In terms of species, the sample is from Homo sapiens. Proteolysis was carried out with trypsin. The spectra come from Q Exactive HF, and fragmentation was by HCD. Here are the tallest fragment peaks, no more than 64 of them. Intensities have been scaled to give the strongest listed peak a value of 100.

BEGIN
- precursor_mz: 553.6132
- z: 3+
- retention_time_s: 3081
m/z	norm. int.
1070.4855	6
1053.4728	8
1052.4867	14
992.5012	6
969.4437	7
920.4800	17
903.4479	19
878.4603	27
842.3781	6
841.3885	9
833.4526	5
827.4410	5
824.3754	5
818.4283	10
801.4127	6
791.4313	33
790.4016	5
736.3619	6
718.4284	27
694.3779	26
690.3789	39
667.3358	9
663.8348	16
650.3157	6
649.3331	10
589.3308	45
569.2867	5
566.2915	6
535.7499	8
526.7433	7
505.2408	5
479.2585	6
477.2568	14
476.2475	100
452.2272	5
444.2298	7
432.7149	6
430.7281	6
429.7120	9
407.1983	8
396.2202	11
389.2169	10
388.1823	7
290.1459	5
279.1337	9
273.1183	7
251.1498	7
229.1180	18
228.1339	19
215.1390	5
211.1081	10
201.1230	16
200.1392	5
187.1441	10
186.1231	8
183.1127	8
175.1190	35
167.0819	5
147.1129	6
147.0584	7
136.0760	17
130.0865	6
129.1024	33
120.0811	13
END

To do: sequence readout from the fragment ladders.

The 3+ precursor at m/z 553.6132 corresponds to a neutral mass of 1657.818 Da.

y series from the C-terminal end, starting value H2O + H+ (19.018):
y1 175.1190: +156.1012 = R
y2 290.1459: +115.0269 = D
y3 389.2169: +99.0710 = V
y4 476.2475: +87.0306 = S
y5 589.3308: +113.0833 = L/I
y6 690.3789: +101.0481 = T
y7 818.4283: +128.0494 = Q
Mass difference, last y ion to MH+: 840.40 = residues not identified by this step

The b-ion series, read from the N-terminus, with a start of 1.007 (one proton):
b2 229.1180: +228.1107 = a gap that may be D + L/I, or E + V, or M + P (this step gives no order)
b4 479.2585: +250.1405 = a gap that may be H + L/I (this step gives no order)
b5 566.2915: +87.0330 = S
b6 667.3358: +101.0443 = T
b 841.3885: +174.0527 = a mass that would fit S + S
b 969.4437: +128.0552 = Q
b 1070.4855: +101.0418 = T

Putting the steps together: {228.1107}{250.1405}ST{174.0527}QTLSVDR. This is not a full sequence. Each L may be isoleucine.

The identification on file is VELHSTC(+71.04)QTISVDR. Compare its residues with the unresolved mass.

VE weighs 228.111, for the gap of 228.1107.
LH weighs 250.143, for the gap of 250.1405.
C(+71.04) weighs 174.046, for the gap of 174.0527.
Peptide mass: 1657.809 Da (calculated).

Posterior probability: 90%
Peak identities: [(175.1190, "y1"), (187.1441, "internal-TI-CO"), (201.1230, "a2"), (211.1081, "b2-H2O"), (215.1390, "internal-TI"), (229.1180, "b2"), (251.1498, "internal-LH"), (273.1183, "y2-NH3"), (290.1459, "y2"), (389.2169, "y3"), (476.2475, "y4"), (479.2585, "b4"), (526.7433, "b9-H2O^2"), (535.7499, "b9^2"), (566.2915, "b5"), (589.3308, "y5"), (649.3331, "b6-H2O"), (650.3157, "y11-H2O^2"), (667.3358, "b6"), (690.3789, "y6"), (801.4127, "y7-NH3"), (818.4283, "y7"), (841.3885, "b7"), (969.4437, "b8"), (1052.4867, "b9-H2O"), (1053.4728, "b9-NH3"), (1070.4855, "b9")]